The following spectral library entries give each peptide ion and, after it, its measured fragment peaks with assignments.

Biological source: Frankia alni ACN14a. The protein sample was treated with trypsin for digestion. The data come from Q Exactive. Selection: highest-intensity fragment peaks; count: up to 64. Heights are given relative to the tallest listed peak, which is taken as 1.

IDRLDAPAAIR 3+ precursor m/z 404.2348
84.081 ... 0.06;
86.097 ... 1.00 "imm(L/I)";
88.040 ... 0.05 "imm(D)";
100.076 ... 0.05;
101.071 ... 0.05;
110.072 ... 0.13;
112.087 ... 0.08 "imm(R-NH3)";
115.087 ... 0.05;
120.081 ... 0.11;
129.103 ... 0.19;
136.076 ... 0.16;
141.103 ... 0.14 "internal AP-CO";
143.118 ... 0.27;
145.097 ... 0.10;
147.113 ... 0.09;
156.077 ... 0.08;
157.097 ... 0.12;
157.134 ... 0.23 "internal AI-CO";
158.092 ... 0.09 "y1-NH3+";
169.097 ... 0.08 "internal AP";
171.113 ... 0.05;
173.092 ... 0.06;
175.119 ... 0.49 "y1+";
185.128 ... 0.11 "internal AI";
185.164 ... 0.05;
218.150 ... 0.06;
221.129 ... 0.14;
240.134 ... 0.06 "internal APA";
251.149 ... 0.06;
264.169 ... 0.46 "y5++";
266.651 ... 0.18;
271.175 ... 0.04 "y2-NH3+";
288.202 ... 0.08 "y2+";
299.061 ... 0.06;
321.639 ... 0.05;
328.689 ... 0.07;
359.240 ... 0.36 "y3+";
361.181 ... 0.05;
371.730 ... 0.07;
374.659 ... 0.05;
385.221 ... 0.09 "b3+";
429.288 ... 0.05;
430.278 ... 0.66 "y4+";
436.230 ... 0.18;
449.234 ... 0.05;
484.257 ... 0.06;
491.793 ... 0.08 "y9++";
494.588 ... 0.07;
500.247 ... 0.13 "internal DRLD";
526.939 ... 0.05;
527.335 ... 0.35 "y5+";
541.346 ... 0.05;
549.308 ... 0.25 "y10++";
551.257 ... 0.33;
559.322 ... 0.11;
571.281 ... 0.10;
598.365 ... 0.05 "y6+";
613.331 ... 0.53 "b5+";
623.345 ... 0.07;
634.385 ... 0.09;
650.325 ... 0.07;
684.368 ... 0.34 "b6+";
694.373 ... 0.10;
707.348 ... 0.25
Assignment confidence: 99%

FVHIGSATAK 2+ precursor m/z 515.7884
72.082 ... 0.20 "imm(V)";
74.061 ... 0.06 "imm(T)";
84.045 ... 0.06;
84.082 ... 0.18 "imm(K-NH3)";
86.097 ... 0.54 "imm(L/I)";
101.072 ... 0.07;
102.056 ... 0.09;
110.072 ... 0.47 "imm(H)";
112.088 ... 0.09;
115.087 ... 0.12;
120.081 ... 0.26 "imm(F)";
129.102 ... 0.34 "y1-H2O+";
130.086 ... 0.13 "y1-NH3+";
133.043 ... 0.05;
136.076 ... 0.12;
143.118 ... 0.06 "internal IG-CO";
147.113 ... 0.25 "y1+";
158.092 ... 0.09;
171.113 ... 0.05 "internal IG";
175.119 ... 0.61;
185.129 ... 0.04;
185.166 ... 0.07;
199.181 ... 0.08;
201.124 ... 0.09 "y2-NH3+";
204.135 ... 0.07;
213.161 ... 0.04;
215.140 ... 0.05;
218.150 ... 0.08 "y2+";
219.150 ... 0.24 "a2+";
223.156 ... 0.12 "internal HI-CO";
226.119 ... 0.05;
232.142 ... 0.05;
235.145 ... 0.08;
237.134 ... 0.09 "internal VH";
251.149 ... 0.11 "internal HI";
255.146 ... 0.05;
269.126 ... 0.06;
271.177 ... 0.05;
272.172 ... 0.08;
287.136 ... 0.14;
288.203 ... 1.00;
303.204 ... 0.06;
319.198 ... 0.05 "y3+";
329.192 ... 0.14;
374.196 ... 0.07;
375.200 ... 0.07;
384.203 ... 0.28 "b3+";
385.198 ... 0.05;
392.719 ... 0.58 "y8++";
400.227 ... 0.07;
401.217 ... 0.07;
457.729 ... 0.05;
458.233 ... 0.06;
473.309 ... 0.06;
497.286 ... 0.07 "b4+";
499.294 ... 0.09;
507.260 ... 0.08;
534.290 ... 0.31 "y6+";
561.267 ... 0.06;
628.816 ... 0.14;
647.372 ... 0.24 "y7+";
660.811 ... 0.05;
769.353 ... 0.08;
784.435 ... 0.13 "y8+"
Assignment confidence: 99%

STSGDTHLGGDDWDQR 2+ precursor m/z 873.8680
129.102 ... 0.19;
175.119 ... 0.22 "y1+";
200.140 ... 0.09;
239.115 ... 0.09 "internal TH";
251.150 ... 0.06 "internal HL";
258.109 ... 0.08 "b3-H2O+";
286.151 ... 0.08 "y2-NH3+";
303.177 ... 1.00 "y2+";
311.170 ... 0.05;
329.180 ... 0.05;
352.196 ... 0.05 "internal THL";
389.149 ... 0.05;
476.286 ... 0.05;
588.280 ... 0.07;
599.766 ... 0.16 "y10++";
604.283 ... 0.25 "y4+";
628.157 ... 0.07;
640.265 ... 0.06;
645.182 ... 0.14;
650.285 ... 0.17 "y11++";
658.277 ... 0.16 "a7+";
668.263 ... 0.12 "b7-H2O+";
686.274 ... 0.27 "b7+";
689.324 ... 0.05;
700.319 ... 0.07;
700.816 ... 0.08;
719.311 ... 0.17 "y5+";
736.308 ... 0.06 "y13++";
764.839 ... 0.08;
771.359 ... 0.12 "a8+";
773.849 ... 0.11;
779.829 ... 0.13 "y14++";
781.350 ... 0.05 "b8-H2O+";
799.359 ... 0.28 "b8+";
820.371 ... 0.07;
821.366 ... 0.08;
834.344 ... 0.05 "y6+";
837.881 ... 0.06;
838.403 ... 0.12;
839.422 ... 0.08;
855.868 ... 0.07;
856.364 ... 0.11;
864.402 ... 0.10;
864.879 ... 0.22;
891.358 ... 0.15 "y7+";
901.506 ... 0.06;
907.401 ... 0.23;
908.402 ... 0.24;
948.381 ... 0.95 "y8+";
1028.433 ... 0.09 "b11+";
1044.456 ... 0.25;
1045.461 ... 0.41;
1061.465 ... 0.49 "y9+";
1100.611 ... 0.05;
1101.611 ... 0.10;
1143.456 ... 0.10 "b12+";
1157.547 ... 0.15;
1158.544 ... 0.22;
1198.522 ... 0.16 "y10+";
1289.585 ... 0.15;
1299.566 ... 0.07 "y11+";
1417.638 ... 0.08;
1444.562 ... 0.24 "b14+";
1546.706 ... 0.05
Assignment confidence: 99%

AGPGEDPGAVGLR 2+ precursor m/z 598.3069
86.097 ... 0.02 "imm(L/I)";
101.071 ... 0.02 "a2+";
110.072 ... 0.04;
115.087 ... 0.02;
127.087 ... 0.06 "internal GP-CO";
129.066 ... 0.02 "b2+";
155.081 ... 0.14 "internal GP";
172.108 ... 0.04;
175.119 ... 0.07 "y1+";
183.149 ... 0.02;
212.103 ... 0.04 "internal GPG";
226.119 ... 0.02 "b3+";
255.144 ... 0.02 "a4+";
256.129 ... 0.02;
278.114 ... 0.02;
283.141 ... 0.03 "b4+";
284.124 ... 0.15 "internal PGE";
302.098 ... 0.02 "internal GED";
313.151 ... 0.01;
323.136 ... 0.02;
335.206 ... 0.02 "y7++";
341.145 ... 0.04 "internal GPGE";
345.225 ... 0.06 "y3+";
353.146 ... 0.01;
366.178 ... 0.01;
381.139 ... 0.02;
384.188 ... 0.01 "a5+";
394.175 ... 0.03 "b5-H2O+";
399.151 ... 0.36 "internal PGED";
409.229 ... 0.01;
412.183 ... 0.02 "b5+";
438.158 ... 0.02;
444.294 ... 0.04 "y4+";
456.173 ... 0.05;
509.194 ... 0.02;
515.331 ... 0.02 "y5+";
525.275 ... 0.02 "y11-H2O++";
527.213 ... 0.02 "b6+";
534.278 ... 0.32 "y11++";
545.271 ... 0.02;
562.788 ... 0.06 "y12++";
572.352 ... 0.04 "y6+";
589.302 ... 0.03 "prec-H2O++";
651.369 ... 0.02;
652.370 ... 0.03;
656.308 ... 0.01;
669.404 ... 1.00 "y7+";
784.432 ... 0.15 "y8+";
873.429 ... 0.01;
897.409 ... 0.01;
913.471 ... 0.06 "y9+";
952.487 ... 0.01 "y10-H2O+";
970.494 ... 0.16 "y10+"
Assignment confidence: 99%